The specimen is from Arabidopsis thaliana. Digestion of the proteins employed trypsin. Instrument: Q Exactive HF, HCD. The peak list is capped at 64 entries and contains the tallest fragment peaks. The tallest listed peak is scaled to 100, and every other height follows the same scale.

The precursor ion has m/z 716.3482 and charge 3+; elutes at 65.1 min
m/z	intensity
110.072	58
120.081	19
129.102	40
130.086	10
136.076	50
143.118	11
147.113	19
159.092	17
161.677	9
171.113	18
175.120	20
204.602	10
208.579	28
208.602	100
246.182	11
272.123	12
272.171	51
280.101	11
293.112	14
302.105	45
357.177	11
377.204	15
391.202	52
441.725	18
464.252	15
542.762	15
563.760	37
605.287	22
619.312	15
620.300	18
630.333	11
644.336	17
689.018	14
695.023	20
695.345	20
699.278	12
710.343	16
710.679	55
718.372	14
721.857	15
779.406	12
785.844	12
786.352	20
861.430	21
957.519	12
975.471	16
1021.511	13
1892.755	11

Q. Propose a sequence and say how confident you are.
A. SRETGLHTEDLEDSIAM(+15.99)VK
Probability correct: 0.99
Not ruled out: none close

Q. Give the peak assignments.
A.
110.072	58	Imm-H
120.081	19	?
129.102	40	y1-H2O
130.086	10	y1-NH3
136.076	50	?
143.118	11	?
147.113	19	y1
159.092	17	?
161.677	9	?
171.113	18	?
175.120	20	?
204.602	10	?
208.579	28	?
208.602	100	?
246.182	11	y2
272.123	12	?
272.171	51	?
280.101	11	?
293.112	14	?
302.105	45	?
357.177	11	?
377.204	15	?
391.202	52	b7++
441.725	18	b8++
464.252	15	y4
542.762	15	?
563.760	37	b10++
605.287	22	?
619.312	15	?
620.300	18	b11++
630.333	11	?
644.336	17	b6
689.018	14	?
695.023	20	?
695.345	20	?
699.278	12	?
710.343	16	prec-H2O+++
710.679	55	prec-NH3+++
718.372	14	?
721.857	15	?
779.406	12	?
785.844	12	?
786.352	20	?
861.430	21	?
957.519	12	y9-CH4SO
975.471	16	?
1021.511	13	?
1892.755	11	?

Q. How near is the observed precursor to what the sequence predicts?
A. The calculated m/z is 716.3477, so the error is +0.7 ppm.

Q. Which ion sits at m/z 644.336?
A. That peak, m/z 644.336, is b6: the first 6 residues (SRETGL), charge 1+.